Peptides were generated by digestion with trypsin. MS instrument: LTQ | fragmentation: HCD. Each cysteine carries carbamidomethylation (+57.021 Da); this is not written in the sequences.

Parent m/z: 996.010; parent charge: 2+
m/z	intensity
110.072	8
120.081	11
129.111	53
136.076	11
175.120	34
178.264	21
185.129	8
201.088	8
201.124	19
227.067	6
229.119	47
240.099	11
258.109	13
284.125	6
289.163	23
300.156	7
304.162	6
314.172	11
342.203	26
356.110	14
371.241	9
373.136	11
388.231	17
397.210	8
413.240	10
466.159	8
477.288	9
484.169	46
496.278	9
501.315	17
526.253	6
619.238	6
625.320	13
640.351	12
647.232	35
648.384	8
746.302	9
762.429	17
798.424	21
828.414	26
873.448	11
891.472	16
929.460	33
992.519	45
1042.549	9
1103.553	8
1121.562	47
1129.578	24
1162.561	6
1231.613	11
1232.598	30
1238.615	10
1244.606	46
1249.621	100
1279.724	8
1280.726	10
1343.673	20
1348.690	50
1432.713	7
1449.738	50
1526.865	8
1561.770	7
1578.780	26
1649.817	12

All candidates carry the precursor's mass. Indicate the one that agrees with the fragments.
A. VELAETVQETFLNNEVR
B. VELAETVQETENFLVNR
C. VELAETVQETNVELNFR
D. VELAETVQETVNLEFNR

B (VELAETVQETENFLVNR).

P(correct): 99%
Ions assigned: 1249.621: y10; 1449.738: y12; 1348.690: y11; 1121.562: y9; 229.119: b2; 992.519: y8; 175.120: y1; 1232.598: y10-NH3; 1578.780: y13; 342.203: b3; 289.163: y2; 201.124: a2; 762.429: y6; 388.231: y3; 501.315: y4; 891.472: y7; 625.320: y10²⁺; 258.109: internal QE; 1649.817: y14; 1231.613: y10-H2O; 314.172: internal ELA; 120.081: immonium F; 240.099: internal QE-H2O; 413.240: b4; 648.384: y5; 1103.553: y9-H2O; 201.088: internal AE; 185.129: internal LA; 1432.713: y12-NH3